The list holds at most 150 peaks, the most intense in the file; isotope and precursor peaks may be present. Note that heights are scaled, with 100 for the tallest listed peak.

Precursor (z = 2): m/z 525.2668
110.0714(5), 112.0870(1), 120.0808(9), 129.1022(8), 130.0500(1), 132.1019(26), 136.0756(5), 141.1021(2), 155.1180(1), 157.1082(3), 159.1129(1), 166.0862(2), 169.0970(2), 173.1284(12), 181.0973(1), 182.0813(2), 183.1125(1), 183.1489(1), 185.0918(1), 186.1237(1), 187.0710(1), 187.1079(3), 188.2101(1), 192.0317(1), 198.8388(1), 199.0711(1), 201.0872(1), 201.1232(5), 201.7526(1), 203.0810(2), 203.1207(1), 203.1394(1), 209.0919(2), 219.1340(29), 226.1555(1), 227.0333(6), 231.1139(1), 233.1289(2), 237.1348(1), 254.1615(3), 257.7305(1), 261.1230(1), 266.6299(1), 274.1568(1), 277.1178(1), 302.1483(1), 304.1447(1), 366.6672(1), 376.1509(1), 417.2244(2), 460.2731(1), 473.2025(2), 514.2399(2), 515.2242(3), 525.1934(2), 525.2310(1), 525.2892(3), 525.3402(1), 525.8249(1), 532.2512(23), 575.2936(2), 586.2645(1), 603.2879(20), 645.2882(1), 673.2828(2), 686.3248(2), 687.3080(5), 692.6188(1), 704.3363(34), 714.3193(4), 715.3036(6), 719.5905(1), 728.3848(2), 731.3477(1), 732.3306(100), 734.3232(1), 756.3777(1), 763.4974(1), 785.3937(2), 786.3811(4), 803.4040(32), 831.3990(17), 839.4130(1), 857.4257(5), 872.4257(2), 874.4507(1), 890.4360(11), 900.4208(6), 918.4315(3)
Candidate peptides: {"RPYDAEVSL": 0.99}
Calculated monoisotopic mass: 1048.5189 Da
Precursor mass error: +0.1 ppm
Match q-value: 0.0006
From protein: Intermembrane lipid transfer protein VPS13D (VPS13D, Q5THJ4)
Residues whose order the peaks leave open: R1-P2
Identified fragments: y1 (132.1019); y2 (219.1340); b2 (254.1615); b3 (417.2244); b4 (532.2512); b4++ (266.6299); b5 (603.2879); b5++ (302.1483); b6 (732.3306); b6++ (366.6672); b7 (831.3990); b8 (918.4315); y2-H2O (201.1232); b2-NH3 (237.1348); b4-H2O (514.2399); b4-NH3 (515.2242); b5-NH3 (586.2645); b6-H2O (714.3193); b6-NH3 (715.3036); b8-H2O (900.4208); a5 (575.2936); a6 (704.3363); a7 (803.4040); a8 (890.4360); internal VS-CO (159.1129); internal VS-H2O (169.0970); internal DA (187.0710); internal VS (187.1079); internal AE (201.0872); internal PY-CO (233.1289); internal PY (261.1230); internal PYD (376.1509); imm. R-NH3 (112.0870); imm. Y (136.0756)

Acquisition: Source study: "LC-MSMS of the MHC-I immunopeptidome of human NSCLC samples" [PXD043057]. Sample origin: Homo sapiens. Sample conditions: material: lung tumor tissue; clinical group: non-small cell lung carcinoma; extract: MHC class I immunoprecipitation (W6/32), eluted peptides. Digestion: none; peptides measured without protease treatment. Run on orbitrap.